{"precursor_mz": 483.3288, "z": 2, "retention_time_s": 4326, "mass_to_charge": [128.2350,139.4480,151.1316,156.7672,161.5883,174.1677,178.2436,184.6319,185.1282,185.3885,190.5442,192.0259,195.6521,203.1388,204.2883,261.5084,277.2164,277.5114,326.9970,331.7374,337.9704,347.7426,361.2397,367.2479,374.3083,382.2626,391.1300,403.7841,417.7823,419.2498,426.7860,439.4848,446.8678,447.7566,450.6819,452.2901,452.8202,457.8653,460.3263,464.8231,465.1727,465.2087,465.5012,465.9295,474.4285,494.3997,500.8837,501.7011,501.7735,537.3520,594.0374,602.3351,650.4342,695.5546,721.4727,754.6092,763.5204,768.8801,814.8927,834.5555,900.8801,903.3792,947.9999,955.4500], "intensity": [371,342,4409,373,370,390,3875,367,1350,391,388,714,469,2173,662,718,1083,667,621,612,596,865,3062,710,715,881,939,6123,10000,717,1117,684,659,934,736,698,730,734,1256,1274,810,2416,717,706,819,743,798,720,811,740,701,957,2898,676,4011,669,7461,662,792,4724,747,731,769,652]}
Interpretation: LPRLGLLAL (confidence 99%)
Modifications: none
Molecular formula: C46H84N12O10
Error: -0.3 ppm
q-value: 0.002
Source protein: General transcription factor 3C polypeptide 2 (GTF3C2, Q8WUA4)
Organism: Homo sapiens
Precursor neutral mass: 964.643 Da
Order not fixed by the main ion series: P2-R3, L4-G5
Fragment ions:
| m/z | ion |
|---|---|
| 185.1282 | y2-H2O |
| 203.1388 | y2 |
| 367.2479 | b3 |
| 382.2626 | b7²⁺ |
| 417.7823 | b8²⁺ |
| 426.7860 | y8²⁺ |
| 537.3520 | b5 |
| 650.4342 | b6 |
| 763.5204 | b7 |
| 834.5555 | b8 |

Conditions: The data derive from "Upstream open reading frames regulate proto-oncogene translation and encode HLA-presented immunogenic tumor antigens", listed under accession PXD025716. Source species: Homo sapiens. Sample conditions: material: CD34-enriched hematopoietic progenitor cells from mobilized blood; clinical group: benign (no hematological malignancy); extract: HLA class I peptides (W6/32 immunoaffinity); method: nano-LC-MS/MS, Orbitrap Fusion Lumos, CID, positive. The samples were not digested with a protease. Ions fragmented via CID.